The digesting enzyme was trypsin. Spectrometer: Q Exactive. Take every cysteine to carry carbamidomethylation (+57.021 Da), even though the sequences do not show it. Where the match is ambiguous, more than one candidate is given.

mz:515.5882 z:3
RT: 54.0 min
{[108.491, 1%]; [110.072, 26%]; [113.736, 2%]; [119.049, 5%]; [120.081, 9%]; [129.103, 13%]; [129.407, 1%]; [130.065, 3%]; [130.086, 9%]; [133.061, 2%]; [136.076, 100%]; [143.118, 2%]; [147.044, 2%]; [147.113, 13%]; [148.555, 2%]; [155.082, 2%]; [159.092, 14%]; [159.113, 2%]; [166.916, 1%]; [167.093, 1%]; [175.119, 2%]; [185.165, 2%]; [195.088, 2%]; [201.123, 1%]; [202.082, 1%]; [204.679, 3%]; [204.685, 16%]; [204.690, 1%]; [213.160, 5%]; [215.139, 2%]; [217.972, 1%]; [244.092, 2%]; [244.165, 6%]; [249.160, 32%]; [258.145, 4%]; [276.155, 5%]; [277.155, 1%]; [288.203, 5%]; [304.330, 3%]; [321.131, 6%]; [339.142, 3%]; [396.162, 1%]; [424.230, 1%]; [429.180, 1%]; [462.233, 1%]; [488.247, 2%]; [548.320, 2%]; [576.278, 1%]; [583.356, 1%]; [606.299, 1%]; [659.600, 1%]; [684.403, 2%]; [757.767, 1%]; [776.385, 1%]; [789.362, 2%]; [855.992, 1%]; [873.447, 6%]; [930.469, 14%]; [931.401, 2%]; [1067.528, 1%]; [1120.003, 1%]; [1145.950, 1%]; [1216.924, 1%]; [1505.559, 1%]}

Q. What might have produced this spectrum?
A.
1. YISNHGPLSNWEK: very strong

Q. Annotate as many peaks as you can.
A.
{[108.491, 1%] none; [110.072, 26%] imm H; [113.736, 2%] none; [119.049, 5%] none; [120.081, 9%] none; [129.103, 13%] y1-H2O; [129.407, 1%] none; [130.065, 3%] none; [130.086, 9%] y1-NH3; [133.061, 2%] none; [136.076, 100%] imm Y; [143.118, 2%] none; [147.044, 2%] none; [147.113, 13%] y1; [148.555, 2%] none; [155.082, 2%] internal GP; [159.092, 14%] imm W; [159.113, 2%] none; [166.916, 1%] none; [167.093, 1%] internal HG-CO; [175.119, 2%] none; [185.165, 2%] none; [195.088, 2%] internal HG; [201.123, 1%] internal IS; [202.082, 1%] internal SN; [204.679, 3%] none; [204.685, 16%] none; [204.690, 1%] none; [213.160, 5%] none; [215.139, 2%] none; [217.972, 1%] none; [244.092, 2%] none; [244.165, 6%] none; [249.160, 32%] a2; [258.145, 4%] y2-H2O; [276.155, 5%] y2; [277.155, 1%] b2; [288.203, 5%] none; [304.330, 3%] none; [321.131, 6%] internal SNH-H2O; [339.142, 3%] internal SNH; [396.162, 1%] internal SNHG; [424.230, 1%] none; [429.180, 1%] none; [462.233, 1%] y3; [488.247, 2%] none; [548.320, 2%] none; [576.278, 1%] y4; [583.356, 1%] none; [606.299, 1%] none; [659.600, 1%] none; [684.403, 2%] none; [757.767, 1%] none; [776.385, 1%] none; [789.362, 2%] none; [855.992, 1%] none; [873.447, 6%] y7; [930.469, 14%] y8; [931.401, 2%] none; [1067.528, 1%] y9; [1120.003, 1%] none; [1145.950, 1%] none; [1216.924, 1%] none; [1505.559, 1%] none}

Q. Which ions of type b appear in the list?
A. b2.

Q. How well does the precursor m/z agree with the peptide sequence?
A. The calculated m/z comes out at 515.5879, for an error of +0.5 ppm.

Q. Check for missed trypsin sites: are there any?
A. None were missed.

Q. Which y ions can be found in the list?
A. y1, y2, y3, y4, y7, y8 and y9.